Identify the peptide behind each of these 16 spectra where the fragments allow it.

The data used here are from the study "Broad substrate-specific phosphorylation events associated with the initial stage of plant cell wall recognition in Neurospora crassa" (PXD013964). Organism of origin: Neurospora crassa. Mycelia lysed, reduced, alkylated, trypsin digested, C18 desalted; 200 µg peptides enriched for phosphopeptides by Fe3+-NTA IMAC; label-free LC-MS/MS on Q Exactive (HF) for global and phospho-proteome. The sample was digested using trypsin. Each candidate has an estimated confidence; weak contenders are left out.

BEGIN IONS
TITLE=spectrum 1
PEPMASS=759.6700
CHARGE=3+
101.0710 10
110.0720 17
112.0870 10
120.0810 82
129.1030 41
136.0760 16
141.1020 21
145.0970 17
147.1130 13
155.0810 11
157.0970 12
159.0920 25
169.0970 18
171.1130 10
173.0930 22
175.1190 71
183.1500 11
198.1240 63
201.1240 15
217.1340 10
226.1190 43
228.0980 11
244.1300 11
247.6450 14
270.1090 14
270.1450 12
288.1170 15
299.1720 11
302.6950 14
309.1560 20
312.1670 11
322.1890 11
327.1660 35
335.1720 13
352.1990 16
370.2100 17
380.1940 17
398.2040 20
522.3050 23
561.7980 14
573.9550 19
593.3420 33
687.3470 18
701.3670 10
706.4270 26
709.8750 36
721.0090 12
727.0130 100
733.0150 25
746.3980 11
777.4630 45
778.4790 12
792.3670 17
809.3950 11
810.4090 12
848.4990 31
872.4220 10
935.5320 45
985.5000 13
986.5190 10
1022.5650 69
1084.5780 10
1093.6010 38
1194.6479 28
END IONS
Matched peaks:
175.12  y(1) +R
247.65  y(3)^2 +YR
312.17  y(4)^2 +E
809.40  y(6) +GE
561.80  y(9)^2 +SIL
157.10  b(2) +VG
792.37  y(6)-NH3
129.10  a(2)
727.01  precursor-H3PO4^3
112.09  immonium R-NH3
136.08  immonium Y
Sequence: VGGMDNRS[+79.9663]EESILGEEYRR
Match probability: 85%
Alternatives: none found
Modified residues: phosphorylation on S8
Matched intensity: 21%
Backbone bonds with an ion: 6 of 18
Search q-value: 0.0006

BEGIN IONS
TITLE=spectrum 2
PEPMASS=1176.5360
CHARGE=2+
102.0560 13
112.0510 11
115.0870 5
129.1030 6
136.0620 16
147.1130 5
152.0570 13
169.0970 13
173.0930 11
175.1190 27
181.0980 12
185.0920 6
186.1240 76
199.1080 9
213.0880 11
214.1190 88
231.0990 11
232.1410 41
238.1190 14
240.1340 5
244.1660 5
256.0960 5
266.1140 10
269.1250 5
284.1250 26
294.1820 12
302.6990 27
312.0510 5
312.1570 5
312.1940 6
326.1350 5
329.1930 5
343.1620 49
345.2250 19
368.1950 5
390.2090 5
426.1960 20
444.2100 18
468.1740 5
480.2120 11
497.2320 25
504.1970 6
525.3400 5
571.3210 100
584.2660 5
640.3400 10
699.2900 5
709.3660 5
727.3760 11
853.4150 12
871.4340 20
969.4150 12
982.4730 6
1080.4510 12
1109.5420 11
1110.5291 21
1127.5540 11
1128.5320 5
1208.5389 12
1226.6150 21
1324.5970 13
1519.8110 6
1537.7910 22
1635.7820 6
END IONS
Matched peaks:
175.12  y(1) +R
232.14  y(2) +G
345.23  y(3) +L
571.32  y(5) +PE
969.42  y(9)
1324.60  y(12) +VQQ
1635.78  y(15) +PTI
214.12  b(2) +NV
343.16  b(3) +E
444.21  b(4) +T
1127.55  b(11)
640.34  y(6)-H3PO4
727.38  y(7)-H3PO4
871.43  y(9)-H3PO4
1226.62  y(12)-H3PO4
1537.79  y(15)-H3PO4
326.14  b(3)-NH3
426.20  b(4)-H2O
497.23  b(5)-H2O
584.27  b(6)-H2O
699.29  b(7)-H2O
1109.54  b(11)-H2O
1110.53  b(11)-NH3
186.12  a(2)
173.09  internal TA
181.10  internal PT-H2O
185.09  internal DP-CO
199.11  internal PT
213.09  internal DP
231.10  internal ET
294.18  internal PTI-H2O
312.19  internal PTI
102.06  immonium E
Sequence: NVETASDPTIVQQGSSS[+79.9663]PELGR
Match probability: 95%
Alternatives: none found
Modified residues: phosphorylation on S17
Matched intensity: 72%
Backbone bonds with an ion: 11 of 21

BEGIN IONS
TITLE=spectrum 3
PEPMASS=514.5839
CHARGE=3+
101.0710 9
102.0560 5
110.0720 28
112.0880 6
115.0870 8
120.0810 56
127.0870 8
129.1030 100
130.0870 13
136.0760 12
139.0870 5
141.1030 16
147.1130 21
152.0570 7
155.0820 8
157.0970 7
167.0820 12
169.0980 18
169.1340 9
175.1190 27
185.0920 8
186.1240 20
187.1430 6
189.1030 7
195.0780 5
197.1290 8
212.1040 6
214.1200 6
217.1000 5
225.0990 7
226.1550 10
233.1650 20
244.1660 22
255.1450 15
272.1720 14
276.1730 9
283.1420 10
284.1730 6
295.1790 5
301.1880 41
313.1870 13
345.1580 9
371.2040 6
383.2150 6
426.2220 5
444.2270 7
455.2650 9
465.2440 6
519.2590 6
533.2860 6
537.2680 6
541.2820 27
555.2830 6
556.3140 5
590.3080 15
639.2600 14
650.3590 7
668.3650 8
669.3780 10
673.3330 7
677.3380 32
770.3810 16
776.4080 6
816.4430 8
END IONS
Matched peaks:
175.12  y(1) +R
272.17  y(2) +P
533.29  y(4) +FN
590.31  y(5) +G
677.34  y(6) +S
776.41  y(7) +V
255.15  y(2)-NH3
555.28  b(6)-H3PO4
668.37  b(7)-H3PO4
112.09  immonium R-NH3
120.08  immonium F
Sequence: IS[+79.9663]PTSSIVSGFNPR
Match probability: 65%
Alternatives: ISPTS[+79.9663]SIVSGFNPR - 10%; ISPTSS[+79.9663]IVSGFNPR - 10%; ISPT[+79.9663]SSIVSGFNPR - 10%
Same sequence; the site is what is uncertain.

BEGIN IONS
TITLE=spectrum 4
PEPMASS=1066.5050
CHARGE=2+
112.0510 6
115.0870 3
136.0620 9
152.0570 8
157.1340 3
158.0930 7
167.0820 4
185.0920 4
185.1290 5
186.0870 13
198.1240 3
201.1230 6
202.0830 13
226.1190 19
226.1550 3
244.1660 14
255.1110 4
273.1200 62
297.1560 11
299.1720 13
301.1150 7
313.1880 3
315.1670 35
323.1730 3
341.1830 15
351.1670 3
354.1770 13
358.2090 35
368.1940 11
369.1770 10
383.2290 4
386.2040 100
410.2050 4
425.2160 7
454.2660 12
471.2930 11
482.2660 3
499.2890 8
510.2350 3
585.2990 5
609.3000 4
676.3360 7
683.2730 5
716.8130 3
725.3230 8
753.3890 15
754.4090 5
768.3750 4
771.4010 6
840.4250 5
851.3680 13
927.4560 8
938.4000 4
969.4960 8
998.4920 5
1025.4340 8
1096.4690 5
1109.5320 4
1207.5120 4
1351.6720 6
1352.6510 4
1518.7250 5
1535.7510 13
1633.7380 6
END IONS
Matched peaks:
244.17  y(2) +PK
683.27  y(6)
851.37  y(8) +PA
938.40  y(9) +S
1025.43  y(10) +S
1096.47  y(11) +A
725.32  y(14)^2 +PQQ
1633.74  y(16) +PS
201.12  b(2) +IS
315.17  b(3) +N
386.20  b(4) +A
499.29  b(5) +I
226.16  y(2)-H2O
313.19  y(3)-H3PO4
585.30  y(6)-H3PO4
753.39  y(8)-H3PO4
840.43  y(9)-H3PO4
927.46  y(10)-H3PO4
998.49  y(11)-H3PO4
1207.51  y(12)-NH3
1351.67  y(14)-H3PO4
676.34  y(14)-H3PO4^2
716.81  y(14)-NH3^2
1535.75  y(16)-H3PO4
768.38  y(16)-H3PO4^2
297.16  b(3)-H2O
368.19  b(4)-H2O
369.18  b(4)-NH3
482.27  b(5)-NH3
358.21  a(4)
471.29  a(5)
157.13  internal AI-CO
158.09  internal NA-CO
167.08  internal PS-H2O
185.09  internal PS
185.13  internal AI
186.09  internal NA
198.12  internal PQ-CO
202.08  internal SN
226.12  internal PQ
255.11  internal SNA-H2O
273.12  internal SNA
299.17  internal NAI
354.18  internal PQQ
410.21  internal PSPQ
425.22  internal PQQA
609.30  internal PSPQQA
Sequence: ISNAIPSPQQASSPAGSQS[+79.9663]PK
Match probability: 95%
Alternatives: none found
Modified residues: phosphorylation on S19
Matched intensity: 84%
Backbone bonds with an ion: 11 of 20

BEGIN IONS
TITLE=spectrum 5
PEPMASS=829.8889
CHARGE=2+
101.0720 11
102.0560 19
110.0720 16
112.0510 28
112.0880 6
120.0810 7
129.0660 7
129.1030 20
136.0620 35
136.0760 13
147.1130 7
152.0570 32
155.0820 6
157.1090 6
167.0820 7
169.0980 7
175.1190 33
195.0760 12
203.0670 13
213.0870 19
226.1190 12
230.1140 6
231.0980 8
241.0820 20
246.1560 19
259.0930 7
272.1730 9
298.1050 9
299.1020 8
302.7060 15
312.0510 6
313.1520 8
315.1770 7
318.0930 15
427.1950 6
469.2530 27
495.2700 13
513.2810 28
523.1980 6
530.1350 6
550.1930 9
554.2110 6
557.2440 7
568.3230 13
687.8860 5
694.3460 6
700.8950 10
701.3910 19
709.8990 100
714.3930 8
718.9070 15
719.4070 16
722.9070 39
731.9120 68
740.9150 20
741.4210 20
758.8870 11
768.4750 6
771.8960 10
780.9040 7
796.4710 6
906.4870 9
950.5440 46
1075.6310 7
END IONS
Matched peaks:
175.12  y(1) +R
246.16  y(2) +A
796.47  b(8)
157.11  y(1)-H2O
315.18  y(3)-H3PO4
513.28  y(5)-H3PO4
950.54  b(10)-H3PO4
768.48  a(8)
780.90  precursor-H3PO4^2
112.09  immonium R-NH3
Sequence: RAVSTPAIAT[+79.9663]PTS[+79.9663]AR
Match probability: 75%
Alternatives: RAVSTPAIAT[+79.9663]PT[+79.9663]SAR - 10%
Same sequence; the site is what is uncertain.

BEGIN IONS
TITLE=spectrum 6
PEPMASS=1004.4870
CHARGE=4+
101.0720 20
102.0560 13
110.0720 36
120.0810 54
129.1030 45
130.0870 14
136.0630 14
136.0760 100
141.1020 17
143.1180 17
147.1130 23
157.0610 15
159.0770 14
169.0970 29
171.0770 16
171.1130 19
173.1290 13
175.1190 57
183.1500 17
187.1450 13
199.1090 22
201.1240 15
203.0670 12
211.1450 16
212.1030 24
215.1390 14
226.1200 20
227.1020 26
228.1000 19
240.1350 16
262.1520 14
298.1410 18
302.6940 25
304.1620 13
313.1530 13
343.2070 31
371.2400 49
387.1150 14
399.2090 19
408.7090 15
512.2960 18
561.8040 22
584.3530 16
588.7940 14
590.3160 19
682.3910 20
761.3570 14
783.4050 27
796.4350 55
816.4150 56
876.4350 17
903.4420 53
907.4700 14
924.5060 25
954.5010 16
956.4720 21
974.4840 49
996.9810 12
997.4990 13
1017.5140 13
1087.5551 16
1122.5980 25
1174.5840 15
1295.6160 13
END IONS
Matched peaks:
147.11  y(1) +K
590.32  y(6)
816.42  y(8) +PE
408.71  y(8)^2
903.44  y(9) +S
974.48  y(10) +A
1087.56  y(11) +I
1174.58  y(12) +S
215.14  b(2) +TL
371.24  b(3) +R
1295.62  b(12)
876.44  b(17)^2
129.10  y(1)-H2O
130.09  y(1)-NH3
201.12  y(2)-NH3
956.47  y(10)-H2O
512.30  b(10)-H3PO4^2
996.98  b(20)-H2O^2
997.50  b(20)-NH3^2
187.15  a(2)
298.14  internal PEA
101.07  immonium Q
102.06  immonium E
136.08  immonium Y
Sequence: TLRPGS[+79.9663]KTSISSGSIAQASTYSGSTAYTSIASPEATEAAK
Match probability: 20%
Alternatives: TLRPGSKTS[+79.9663]ISSGSIAQASTYSGSTAYTSIASPEATEAAK - 15%; TLRPGSKTSISSGS[+79.9663]IAQASTYSGSTAYTSIASPEATEAAK - 15%; TLRPGSKT[+79.9663]SISSGSIAQASTYSGSTAYTSIASPEATEAAK - 10%
Same sequence; the site is what is uncertain.

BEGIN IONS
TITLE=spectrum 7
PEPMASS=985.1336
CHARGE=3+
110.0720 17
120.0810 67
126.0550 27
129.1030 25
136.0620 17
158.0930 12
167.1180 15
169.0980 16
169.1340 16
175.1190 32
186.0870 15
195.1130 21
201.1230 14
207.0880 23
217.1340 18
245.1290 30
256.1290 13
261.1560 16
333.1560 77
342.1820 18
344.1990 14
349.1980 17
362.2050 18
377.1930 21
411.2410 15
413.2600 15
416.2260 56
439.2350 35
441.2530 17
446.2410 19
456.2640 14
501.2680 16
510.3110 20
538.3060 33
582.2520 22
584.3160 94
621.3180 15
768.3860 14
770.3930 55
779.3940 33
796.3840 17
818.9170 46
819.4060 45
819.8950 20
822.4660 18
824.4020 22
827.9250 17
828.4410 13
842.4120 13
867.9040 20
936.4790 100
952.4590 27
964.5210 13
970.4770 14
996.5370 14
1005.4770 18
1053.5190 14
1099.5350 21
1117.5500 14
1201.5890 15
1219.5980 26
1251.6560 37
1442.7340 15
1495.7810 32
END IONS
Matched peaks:
175.12  y(1) +R
416.23  y(4) +PSG
584.32  y(6) +PA
867.90  y(18)^2
169.10  b(2) +AP
256.13  b(3) +S
1219.60  b(14)
158.09  y(1)-NH3
824.40  y(10)-H3PO4
1099.54  y(13)-H3PO4
770.39  y(17)-H3PO4^2
818.92  y(18)-H3PO4^2
1201.59  b(14)-H2O
186.09  internal GAG
333.16  internal FGAG
342.18  internal PPF
344.20  internal PFV
439.24  internal PPPF
441.25  internal PPFV
538.31  internal PPPFV
120.08  immonium F
Sequence: APSPAPGEGTGTPVPPPFVFGAGGGS[+79.9663]PAPSGR
Match probability: 85%
Alternatives: none found
Modified residues: phosphorylation on S26
Matched intensity: 43%
Backbone bonds with an ion: 6 of 31
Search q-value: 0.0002

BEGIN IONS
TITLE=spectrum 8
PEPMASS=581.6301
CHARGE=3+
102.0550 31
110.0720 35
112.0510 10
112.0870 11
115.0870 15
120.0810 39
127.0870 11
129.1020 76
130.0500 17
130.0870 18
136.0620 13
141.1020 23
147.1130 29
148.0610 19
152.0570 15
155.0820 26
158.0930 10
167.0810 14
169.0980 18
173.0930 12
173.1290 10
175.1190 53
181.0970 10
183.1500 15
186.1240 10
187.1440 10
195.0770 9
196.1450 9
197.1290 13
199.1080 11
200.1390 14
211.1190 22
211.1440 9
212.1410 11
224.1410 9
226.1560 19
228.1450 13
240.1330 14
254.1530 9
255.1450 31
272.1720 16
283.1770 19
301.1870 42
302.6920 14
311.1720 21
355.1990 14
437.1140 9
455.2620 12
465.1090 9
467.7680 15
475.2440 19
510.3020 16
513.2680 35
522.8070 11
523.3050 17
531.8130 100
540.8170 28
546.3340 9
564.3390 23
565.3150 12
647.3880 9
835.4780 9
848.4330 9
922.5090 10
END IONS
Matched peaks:
175.12  y(1) +R
546.33  y(5)
647.39  y(6) +T
158.09  y(1)-NH3
211.14  b(2)-NH3
355.20  b(4)-NH3
112.09  immonium R-NH3
Sequence: KVSGVTASAS[+79.9663]GATSGVKR
Match probability: 25%
Alternatives: KVSGVTAS[+79.9663]ASGATSGVKR - 20%; KVSGVT[+79.9663]ASASGATSGVKR - 10%; KVS[+79.9663]GVTASASGATSGVKR - 5%
Same sequence; the site is what is uncertain.

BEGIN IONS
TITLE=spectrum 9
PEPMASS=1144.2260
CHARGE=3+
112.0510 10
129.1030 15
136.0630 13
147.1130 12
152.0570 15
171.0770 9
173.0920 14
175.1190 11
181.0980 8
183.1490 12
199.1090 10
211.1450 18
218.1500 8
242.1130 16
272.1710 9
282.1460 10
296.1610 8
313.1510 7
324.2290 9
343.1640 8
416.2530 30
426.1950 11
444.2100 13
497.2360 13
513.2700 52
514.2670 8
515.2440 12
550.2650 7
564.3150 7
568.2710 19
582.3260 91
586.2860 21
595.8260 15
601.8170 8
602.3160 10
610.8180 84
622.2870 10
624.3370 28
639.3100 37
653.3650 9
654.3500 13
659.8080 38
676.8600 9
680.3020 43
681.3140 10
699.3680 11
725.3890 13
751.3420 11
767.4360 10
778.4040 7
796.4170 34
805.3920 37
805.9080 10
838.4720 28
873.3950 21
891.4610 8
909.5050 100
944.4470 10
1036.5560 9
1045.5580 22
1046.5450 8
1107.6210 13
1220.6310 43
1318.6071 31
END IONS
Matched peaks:
147.11  y(1) +K
218.15  y(2) +A
416.25  y(4) +PT
680.30  y(6) +PS[+79.9663]
751.34  y(7) +A
1318.61  y(13)
659.81  y(13)^2
211.15  b(2) +IP
324.23  b(3) +L
767.44  b(8)
838.47  b(9) +A
909.51  b(10) +A
1107.62  b(12) +PT
129.10  y(1)-H2O
582.33  y(6)-H3PO4
653.37  y(7)-H3PO4
1220.63  y(13)-H3PO4
610.82  y(13)-H3PO4^2
183.15  a(2)
173.09  internal TA
181.10  internal PT-H2O
199.11  internal PT
296.16  internal PPT
444.21  internal PSSTA
497.24  internal PPTSN
515.24  internal PSSTAA
568.27  internal PPTSNA
Sequence: IPLPSSTAAAPTTGSSTSATAIEPPTSNAAPS[+79.9663]PTAK
Match probability: 90%
Alternatives: none found
Modified residues: phosphorylation on S32
Matched intensity: 56%
Backbone bonds with an ion: 12 of 35
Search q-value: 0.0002

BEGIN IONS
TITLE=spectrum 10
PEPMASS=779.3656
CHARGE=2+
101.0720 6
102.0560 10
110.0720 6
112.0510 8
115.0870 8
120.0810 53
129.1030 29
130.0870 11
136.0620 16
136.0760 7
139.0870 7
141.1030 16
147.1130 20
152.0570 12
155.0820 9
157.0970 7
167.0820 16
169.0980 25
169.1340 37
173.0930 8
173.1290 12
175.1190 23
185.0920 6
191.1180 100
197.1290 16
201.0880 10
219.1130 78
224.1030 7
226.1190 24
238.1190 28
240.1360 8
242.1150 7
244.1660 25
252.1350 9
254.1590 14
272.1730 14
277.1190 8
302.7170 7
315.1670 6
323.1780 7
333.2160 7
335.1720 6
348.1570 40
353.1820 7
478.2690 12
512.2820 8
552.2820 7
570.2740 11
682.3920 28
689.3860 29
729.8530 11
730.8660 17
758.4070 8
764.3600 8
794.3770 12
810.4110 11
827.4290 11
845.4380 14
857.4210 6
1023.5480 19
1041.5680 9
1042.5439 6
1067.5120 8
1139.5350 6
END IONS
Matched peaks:
147.11  y(1) +K
333.22  y(3) +SV
689.39  y(7)
1139.54  y(11)
570.27  y(11)^2
219.11  b(2) +AF
348.16  b(3) +E
129.10  y(1)-H2O
130.09  y(1)-NH3
758.41  y(8)-H3PO4
845.44  y(9)-H3PO4
1041.57  y(11)-H3PO4
191.12  a(2)
102.06  immonium E
120.08  immonium F
Sequence: AFEAPVSS[+79.9663]PSTASVK
Match probability: 90%
Alternatives: AFEAPVS[+79.9663]SPSTASVK - 10%
Same sequence; the site is what is uncertain.
Modified residues: phosphorylation on S8
Matched intensity: 41%
Backbone bonds with an ion: 6 of 14

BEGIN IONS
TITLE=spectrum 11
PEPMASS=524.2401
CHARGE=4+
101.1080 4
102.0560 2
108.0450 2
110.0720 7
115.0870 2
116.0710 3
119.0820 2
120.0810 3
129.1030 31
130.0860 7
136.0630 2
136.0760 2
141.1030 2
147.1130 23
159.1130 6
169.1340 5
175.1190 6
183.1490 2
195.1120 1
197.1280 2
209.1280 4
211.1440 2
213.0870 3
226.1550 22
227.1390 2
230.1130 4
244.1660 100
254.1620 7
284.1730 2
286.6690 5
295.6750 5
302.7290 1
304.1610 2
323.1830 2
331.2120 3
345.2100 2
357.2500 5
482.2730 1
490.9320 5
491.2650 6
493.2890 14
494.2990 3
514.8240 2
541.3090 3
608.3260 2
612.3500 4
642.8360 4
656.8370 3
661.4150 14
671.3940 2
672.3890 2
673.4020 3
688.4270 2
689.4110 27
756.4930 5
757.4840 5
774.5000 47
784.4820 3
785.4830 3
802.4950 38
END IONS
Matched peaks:
147.11  y(1) +K
284.17  y(2) +H
541.31  y(5) +SGL
612.35  y(6) +A
230.11  b(2) +TQ
129.10  y(1)-H2O
130.09  y(1)-NH3
213.09  b(2)-NH3
101.11  immonium K
110.07  immonium H
Sequence: TQIKDSDS[+79.9663]DPDTVASGLHK
Match probability: 45%
Alternatives: TQIKDS[+79.9663]DSDPDTVASGLHK - 25%; TQIKDSDSDPDT[+79.9663]VASGLHK - 20%
Same sequence; the site is what is uncertain.

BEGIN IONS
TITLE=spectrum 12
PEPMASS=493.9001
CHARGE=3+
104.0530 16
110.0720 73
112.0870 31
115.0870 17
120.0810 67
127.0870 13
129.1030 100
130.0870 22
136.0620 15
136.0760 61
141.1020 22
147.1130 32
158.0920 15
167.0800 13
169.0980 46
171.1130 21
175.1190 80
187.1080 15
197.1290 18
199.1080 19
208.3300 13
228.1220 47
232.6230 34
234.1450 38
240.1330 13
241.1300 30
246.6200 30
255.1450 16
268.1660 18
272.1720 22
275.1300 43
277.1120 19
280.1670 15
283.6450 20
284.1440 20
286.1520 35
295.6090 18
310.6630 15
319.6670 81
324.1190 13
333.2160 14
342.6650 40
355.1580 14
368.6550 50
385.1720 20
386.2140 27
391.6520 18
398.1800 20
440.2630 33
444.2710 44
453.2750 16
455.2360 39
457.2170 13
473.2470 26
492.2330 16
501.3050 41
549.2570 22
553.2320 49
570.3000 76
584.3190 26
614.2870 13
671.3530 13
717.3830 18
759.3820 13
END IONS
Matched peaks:
147.11  y(1) +K
614.29  y(6)
398.18  b(7)^2
129.10  y(1)-H2O
130.09  y(1)-NH3
187.11  y(2)-NH3
110.07  immonium H
Sequence: KT[+79.9663]LSVDAASDAHGK
Match probability: 35%
Alternatives: KTLS[+79.9663]VDAASDAHGK - 20%; PTPSPSSHSENPSR - 10%

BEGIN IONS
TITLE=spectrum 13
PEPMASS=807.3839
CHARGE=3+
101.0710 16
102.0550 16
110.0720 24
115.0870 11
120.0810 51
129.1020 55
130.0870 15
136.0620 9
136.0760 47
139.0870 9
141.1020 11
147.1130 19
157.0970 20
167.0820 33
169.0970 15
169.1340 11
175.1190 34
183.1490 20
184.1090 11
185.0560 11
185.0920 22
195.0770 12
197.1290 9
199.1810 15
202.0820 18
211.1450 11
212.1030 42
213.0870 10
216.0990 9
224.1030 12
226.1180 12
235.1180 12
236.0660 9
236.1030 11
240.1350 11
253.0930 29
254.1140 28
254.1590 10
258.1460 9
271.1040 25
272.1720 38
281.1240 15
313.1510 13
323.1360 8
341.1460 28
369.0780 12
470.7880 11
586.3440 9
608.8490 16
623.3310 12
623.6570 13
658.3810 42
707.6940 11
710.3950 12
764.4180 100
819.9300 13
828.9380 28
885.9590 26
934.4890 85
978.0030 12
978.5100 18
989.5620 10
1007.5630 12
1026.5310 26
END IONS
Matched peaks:
175.12  y(1) +R
272.17  y(2) +P
586.34  y(5) +SAR
470.79  y(9)^2
608.85  y(11)^2 +FE
658.38  y(12)^2 +V
764.42  y(14)^2 +PD
828.94  y(15)^2 +E
885.96  y(16)^2 +N
934.49  y(17)^2 +P
978.00  y(18)^2 +S
1026.53  y(19)^2 +P
202.08  b(2) +NS
369.08  b(3) +S[+79.9663]
254.16  y(2)-H2O
819.93  y(15)-H2O^2
185.06  b(2)-NH3
271.10  b(3)-H3PO4
157.10  internal PS-CO
167.08  internal PS-H2O
184.11  internal PN-CO
185.09  internal PS
212.10  internal PN
213.09  internal PD
323.14  internal PNE-H2O
341.15  internal PNE
102.06  immonium E
120.08  immonium F
978.51  y(18)^2 iso1
Sequence: NSS[+79.9663]PSPNEPDVFEAVALSARPR
Match probability: 90%
Alternatives: none found
Modified residues: phosphorylation on S3
Matched intensity: 59%
Backbone bonds with an ion: 13 of 21
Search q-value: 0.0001

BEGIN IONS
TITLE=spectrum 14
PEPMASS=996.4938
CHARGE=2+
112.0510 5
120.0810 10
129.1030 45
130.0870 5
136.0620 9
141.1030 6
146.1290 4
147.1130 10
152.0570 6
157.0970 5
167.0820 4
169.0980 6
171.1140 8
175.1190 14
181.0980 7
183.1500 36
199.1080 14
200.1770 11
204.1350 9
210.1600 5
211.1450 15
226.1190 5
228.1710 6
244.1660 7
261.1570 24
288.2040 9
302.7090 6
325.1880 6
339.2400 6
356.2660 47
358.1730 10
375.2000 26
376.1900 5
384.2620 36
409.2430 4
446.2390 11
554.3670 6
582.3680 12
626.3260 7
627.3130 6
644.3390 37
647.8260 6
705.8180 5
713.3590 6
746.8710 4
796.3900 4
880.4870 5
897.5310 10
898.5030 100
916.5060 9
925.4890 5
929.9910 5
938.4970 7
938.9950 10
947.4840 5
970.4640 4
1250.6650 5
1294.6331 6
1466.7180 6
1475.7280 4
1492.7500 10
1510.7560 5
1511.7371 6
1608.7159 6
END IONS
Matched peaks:
147.11  y(1) +K
204.14  y(2) +G
261.16  y(3) +G
375.20  y(4) +N
446.24  y(5) +A
644.34  y(7) +PT
705.82  y(14)^2
1608.72  y(16) +PT
228.17  b(2) +KV
384.26  b(4) +GV
582.37  b(6) +PT
129.10  y(1)-H2O
130.09  y(1)-NH3
358.17  y(4)-NH3
626.33  y(7)-H2O
627.31  y(7)-NH3
713.36  y(8)-H3PO4
1510.76  y(16)-H3PO4
210.16  b(2)-H2O
211.15  b(2)-NH3
1250.67  b(13)-H3PO4
200.18  a(2)
356.27  a(4)
554.37  a(6)
325.19  internal PIN
409.24  internal PTPI
Sequence: KVGVPTPINSSTS[+79.9663]PTANGGK
Match probability: 80%
Alternatives: KVGVPTPINSS[+79.9663]TSPTANGGK - 10%; KVGVPTPINS[+79.9663]STSPTANGGK - 5%
Same sequence; the site is what is uncertain.

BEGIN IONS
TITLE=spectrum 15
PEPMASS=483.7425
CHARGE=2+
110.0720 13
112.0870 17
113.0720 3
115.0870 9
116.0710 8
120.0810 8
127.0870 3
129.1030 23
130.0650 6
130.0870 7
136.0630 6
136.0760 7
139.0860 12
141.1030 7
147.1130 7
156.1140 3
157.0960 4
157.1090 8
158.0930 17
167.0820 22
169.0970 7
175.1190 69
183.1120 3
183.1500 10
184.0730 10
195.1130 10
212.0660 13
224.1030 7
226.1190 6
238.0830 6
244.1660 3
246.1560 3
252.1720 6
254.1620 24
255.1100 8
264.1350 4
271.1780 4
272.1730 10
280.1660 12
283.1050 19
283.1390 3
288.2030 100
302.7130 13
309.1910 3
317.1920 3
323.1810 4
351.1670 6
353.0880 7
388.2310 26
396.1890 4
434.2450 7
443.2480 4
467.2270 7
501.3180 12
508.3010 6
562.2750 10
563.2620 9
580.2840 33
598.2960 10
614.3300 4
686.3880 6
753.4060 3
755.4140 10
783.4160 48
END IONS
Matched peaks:
175.12  y(1) +R
246.16  y(2) +A
317.19  y(3) +A
388.23  y(4) +A
501.32  y(5) +L
686.39  y(7) +NA
157.11  y(1)-H2O
158.09  y(1)-NH3
755.41  y(8)-H3PO4
183.11  b(2)-H3PO4
112.09  immonium R-NH3
Sequence: IS[+79.9663]NALAAAR
Match probability: 99%
Alternatives: none found
Modified residues: phosphorylation on S2
Matched intensity: 23%
Backbone bonds with an ion: 6 of 8
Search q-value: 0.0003

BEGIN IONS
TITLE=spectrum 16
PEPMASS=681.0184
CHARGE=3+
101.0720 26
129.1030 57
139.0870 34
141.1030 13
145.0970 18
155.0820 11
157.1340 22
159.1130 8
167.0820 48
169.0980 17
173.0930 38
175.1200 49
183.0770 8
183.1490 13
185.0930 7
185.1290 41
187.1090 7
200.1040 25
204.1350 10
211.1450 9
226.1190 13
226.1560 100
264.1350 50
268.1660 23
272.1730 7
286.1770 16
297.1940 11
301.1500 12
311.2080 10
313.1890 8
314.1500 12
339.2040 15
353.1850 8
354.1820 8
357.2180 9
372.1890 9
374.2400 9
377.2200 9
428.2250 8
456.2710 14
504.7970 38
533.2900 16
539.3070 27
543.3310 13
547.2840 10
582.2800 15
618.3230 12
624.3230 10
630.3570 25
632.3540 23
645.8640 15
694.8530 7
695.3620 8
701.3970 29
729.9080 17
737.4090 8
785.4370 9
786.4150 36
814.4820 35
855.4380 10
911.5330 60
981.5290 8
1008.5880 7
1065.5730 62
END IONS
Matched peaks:
175.12  y(1) +R
547.28  y(5)
618.32  y(6) +A
786.42  y(8) +PA
582.28  y(11)^2 +PIS[+79.9663]
694.85  y(13)^2 +PK
185.13  b(2) +IA
286.18  b(3) +T
357.22  b(4) +A
301.15  y(6)-NH3^2
855.44  y(9)-H3PO4
428.23  y(9)-H3PO4^2
1065.57  y(11)-H3PO4
533.29  y(11)-H3PO4^2
645.86  y(13)-H3PO4^2
729.91  y(15)-H3PO4^2
268.17  b(3)-H2O
339.20  b(4)-H2O
157.13  a(2)
297.19  internal APK
372.19  internal ATAQ
101.07  immonium Q
Sequence: IATAQPAPKPIS[+79.9663]PAASVADR
Match probability: 99%
Alternatives: none found
Modified residues: phosphorylation on S12
Matched intensity: 34%
Backbone bonds with an ion: 9 of 19
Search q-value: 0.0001